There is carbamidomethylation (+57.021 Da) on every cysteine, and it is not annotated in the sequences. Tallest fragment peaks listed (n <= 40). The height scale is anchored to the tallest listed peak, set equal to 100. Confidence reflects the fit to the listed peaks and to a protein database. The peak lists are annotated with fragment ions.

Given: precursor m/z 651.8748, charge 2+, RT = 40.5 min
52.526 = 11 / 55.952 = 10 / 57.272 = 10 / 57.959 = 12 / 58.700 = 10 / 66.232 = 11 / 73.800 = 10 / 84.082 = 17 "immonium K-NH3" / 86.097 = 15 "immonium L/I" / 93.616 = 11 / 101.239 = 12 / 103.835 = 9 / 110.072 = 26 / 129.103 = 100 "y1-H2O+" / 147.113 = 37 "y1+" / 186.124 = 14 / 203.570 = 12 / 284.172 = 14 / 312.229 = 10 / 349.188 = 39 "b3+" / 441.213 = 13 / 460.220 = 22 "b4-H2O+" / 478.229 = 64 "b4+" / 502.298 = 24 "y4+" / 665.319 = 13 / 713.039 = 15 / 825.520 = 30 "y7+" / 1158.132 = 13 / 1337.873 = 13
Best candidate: YGKEPLIQVQK [0.90]
Molecular formula: C60H99N15O17
Mass error: +0.5 ppm
Explained intensity: 58%
Cleavages seen: 4 of 10
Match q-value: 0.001
Organism: Cryptococcus neoformans
Measured neutral mass: 1301.735 Da

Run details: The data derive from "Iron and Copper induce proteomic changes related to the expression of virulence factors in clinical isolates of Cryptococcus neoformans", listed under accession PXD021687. Material from Cryptococcus neoformans VNI was analysed. Experimental condition: strain: clinical isolate 2807 (VNI); material: cytoplasmic protein extract of yeast cells; medium: minimal medium. Digestion: trypsin. Mass spectrometer: Q Exactive HF.